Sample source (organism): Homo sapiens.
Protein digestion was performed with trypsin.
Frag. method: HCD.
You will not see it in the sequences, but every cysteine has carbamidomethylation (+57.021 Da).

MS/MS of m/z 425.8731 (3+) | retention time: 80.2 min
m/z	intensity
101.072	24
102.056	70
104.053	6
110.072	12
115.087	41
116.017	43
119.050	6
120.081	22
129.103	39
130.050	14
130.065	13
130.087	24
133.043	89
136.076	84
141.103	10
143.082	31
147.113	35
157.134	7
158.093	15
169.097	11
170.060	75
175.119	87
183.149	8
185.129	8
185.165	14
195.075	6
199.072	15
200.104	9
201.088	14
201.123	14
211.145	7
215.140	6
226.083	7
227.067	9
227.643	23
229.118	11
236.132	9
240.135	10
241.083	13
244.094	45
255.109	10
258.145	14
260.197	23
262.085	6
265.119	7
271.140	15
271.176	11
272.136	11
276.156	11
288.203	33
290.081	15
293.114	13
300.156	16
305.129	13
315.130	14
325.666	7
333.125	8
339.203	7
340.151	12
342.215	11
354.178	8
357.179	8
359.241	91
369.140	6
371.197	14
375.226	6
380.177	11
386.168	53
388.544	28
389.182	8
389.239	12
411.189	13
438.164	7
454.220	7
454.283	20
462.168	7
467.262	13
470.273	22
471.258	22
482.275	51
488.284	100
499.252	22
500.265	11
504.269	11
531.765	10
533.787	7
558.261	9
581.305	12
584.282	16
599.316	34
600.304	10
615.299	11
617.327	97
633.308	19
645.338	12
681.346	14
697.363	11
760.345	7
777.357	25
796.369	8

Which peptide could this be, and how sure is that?
AAQDLCEEALR [99%]

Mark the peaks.
Imm-Q at 101.072 | Imm-E at 102.056 | a2 at 115.087 | Imm-C(cam) at 133.043 | b2 at 143.082 | y1-17 at 158.093 | y1 at 175.119 | y4-17(2+) at 236.132 | b3 at 271.140 | y2-17 at 271.176 | y2 at 288.203 | int. AQD at 315.130 | y3-17 at 342.215 | int. QDL at 357.179 | y3 at 359.241 | b4-17 at 369.140 | y6-18(2+) at 380.177 | b4 at 386.168 | y6(2+) at 389.182 | y4-18 at 470.273 | y4-17 at 471.258 | y4 at 488.284 | b5 at 499.252 | y9-18(2+) at 558.261 | y5-18 at 599.316 | y5-17 at 600.304 | y5 at 617.327 | y6 at 777.357
Probably mixed in: DRPIYEEDLK (3+), giving y1 at 147.113 | y2 at 260.197 | b2 at 272.136 | y3 at 375.226 | b4 at 482.275 | y4 at 504.269 | y5 at 633.308 | b5 at 645.338 | y6 at 796.369